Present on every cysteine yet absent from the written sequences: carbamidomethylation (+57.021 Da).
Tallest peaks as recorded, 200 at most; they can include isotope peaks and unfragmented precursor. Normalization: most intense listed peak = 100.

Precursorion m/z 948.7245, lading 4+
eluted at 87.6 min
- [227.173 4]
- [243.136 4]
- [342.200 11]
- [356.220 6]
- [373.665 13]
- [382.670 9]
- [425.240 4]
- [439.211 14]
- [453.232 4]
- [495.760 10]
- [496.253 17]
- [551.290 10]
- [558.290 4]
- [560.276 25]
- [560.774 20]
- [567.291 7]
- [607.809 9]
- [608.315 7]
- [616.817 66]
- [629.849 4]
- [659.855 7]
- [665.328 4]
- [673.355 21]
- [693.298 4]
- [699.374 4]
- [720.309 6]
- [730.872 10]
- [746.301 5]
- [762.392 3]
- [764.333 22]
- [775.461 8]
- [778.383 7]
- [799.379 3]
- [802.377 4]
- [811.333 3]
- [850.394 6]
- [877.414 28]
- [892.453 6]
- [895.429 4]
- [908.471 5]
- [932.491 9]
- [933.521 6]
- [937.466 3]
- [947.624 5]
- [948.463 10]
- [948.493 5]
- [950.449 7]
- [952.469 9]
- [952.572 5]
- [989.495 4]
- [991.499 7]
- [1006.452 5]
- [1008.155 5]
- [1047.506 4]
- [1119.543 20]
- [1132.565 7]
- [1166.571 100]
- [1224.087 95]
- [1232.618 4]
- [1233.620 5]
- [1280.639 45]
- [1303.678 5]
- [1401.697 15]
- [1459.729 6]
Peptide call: GHAGDPASALLELLDPEQNANFLDHYLDVTIDLSK, good
Modifications: none; Elemental formula: C168H259N43O57; Theoretical neutral mass: 3790.8690 Da; Precursor neutral mass: 3790.869 Da; Order not fixed by the main ion series: G1-S8, P16-Q18, A20-D24, H25-D28, V29-K35
Fragment ions: 775.461 = y(7), 1303.678 = y(11), 932.491 = y(16)(2+), 989.495 = y(17)(2+), 1166.571 = y(20)(2+), 1224.087 = y(21)(2+), 1280.639 = y(22)(2+), 1401.697 = y(24)(2+), 693.298 = b(8), 764.333 = b(9), 382.670 = b(9)(2+), 877.414 = b(10), 439.211 = b(10)(2+), 495.760 = b(11)(2+), 1119.543 = b(12), 560.276 = b(12)(2+), 1232.618 = b(13), 616.817 = b(13)(2+), 673.355 = b(14)(2+), 730.872 = b(15)(2+), 373.665 = b(9)-H2O(2+), 607.809 = b(13)-H2O(2+), 991.499 = b(20)-H2O(2+), 227.173 = LL internal, 243.136 = LE internal, 342.200 = LLD internal, 356.220 = LLE internal, 560.774 = b(12)(2+) isotope, 608.315 = b(13)-H2O(2+) isotope, 1233.620 = b(13) isotope

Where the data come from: The sample derives from Arabidopsis thaliana. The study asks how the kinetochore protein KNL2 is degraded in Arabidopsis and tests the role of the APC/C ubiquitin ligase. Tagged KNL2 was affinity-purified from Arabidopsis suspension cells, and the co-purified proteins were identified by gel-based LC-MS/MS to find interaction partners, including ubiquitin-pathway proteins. Experimental condition: extract: IgG bead affinity purification, in-gel tryptic digest. Proteolysis was carried out with trypsin. Instrument for these spectra: maXis.